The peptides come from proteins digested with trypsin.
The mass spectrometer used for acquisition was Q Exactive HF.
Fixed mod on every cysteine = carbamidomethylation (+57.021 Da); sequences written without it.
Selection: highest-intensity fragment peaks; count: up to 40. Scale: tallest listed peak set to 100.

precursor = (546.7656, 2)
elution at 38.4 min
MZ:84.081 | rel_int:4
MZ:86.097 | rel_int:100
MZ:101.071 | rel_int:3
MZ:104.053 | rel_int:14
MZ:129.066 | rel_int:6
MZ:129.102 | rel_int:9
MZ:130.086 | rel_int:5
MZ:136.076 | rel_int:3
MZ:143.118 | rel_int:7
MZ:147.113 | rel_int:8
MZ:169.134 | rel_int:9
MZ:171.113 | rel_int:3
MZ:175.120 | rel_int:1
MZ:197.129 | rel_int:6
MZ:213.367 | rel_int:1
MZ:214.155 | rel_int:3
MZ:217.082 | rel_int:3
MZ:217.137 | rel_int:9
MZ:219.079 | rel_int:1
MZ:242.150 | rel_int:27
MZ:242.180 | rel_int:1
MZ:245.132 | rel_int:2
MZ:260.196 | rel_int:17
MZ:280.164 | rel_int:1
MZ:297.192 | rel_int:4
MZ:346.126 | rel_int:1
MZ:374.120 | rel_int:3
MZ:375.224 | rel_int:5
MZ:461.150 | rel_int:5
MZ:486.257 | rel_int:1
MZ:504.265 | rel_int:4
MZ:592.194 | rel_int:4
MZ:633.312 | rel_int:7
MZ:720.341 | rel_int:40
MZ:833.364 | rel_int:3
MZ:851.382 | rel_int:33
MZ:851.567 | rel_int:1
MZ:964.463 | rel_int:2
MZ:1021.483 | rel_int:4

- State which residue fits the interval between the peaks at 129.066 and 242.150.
  The gap equals 113.084 and corresponds to leucine or isoleucine (L/I), which has a residue mass of 113.084.

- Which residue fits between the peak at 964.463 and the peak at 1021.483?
  Observed difference: 57.020. Matching residue: glycine (G). Residue mass: 57.021.

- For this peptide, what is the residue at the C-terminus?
  Lysine (K)

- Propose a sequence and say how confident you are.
  AGLMSEEDLK
Confidence: 99%
Alternatives: none

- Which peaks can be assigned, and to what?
  86.097 L/I immonium
720.341 y6
851.382 y7
242.150 b3
260.196 y2
104.053 M immonium
217.137 internal LM-CO
129.102 y1-H2O
147.113 y1
143.118 internal GL-CO
633.312 y5
129.066 b2
461.150 internal SEED
375.224 y3
130.086 y1-NH3
504.265 y4
84.081 K-NH3 immonium
1021.483 y9
101.071 a2
217.082 internal SE
171.113 internal GL
374.120 internal EED
214.155 a3
833.364 y7-H2O
964.463 y8
245.132 internal LM
219.079 internal MS
346.126 internal SEE
486.257 y4-H2O

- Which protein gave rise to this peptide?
  Dihydroxy-acid dehydratase (ilvD, A0ACD4B1S8, Microbacterium maritypicum), residues 189 to 198.

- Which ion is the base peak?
  The ion L/I immonium gives the peak at m/z 86.097; it corresponds to the immonium ion of leucine or isoleucine.

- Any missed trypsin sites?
  None were missed.

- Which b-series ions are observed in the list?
  b2 and b3.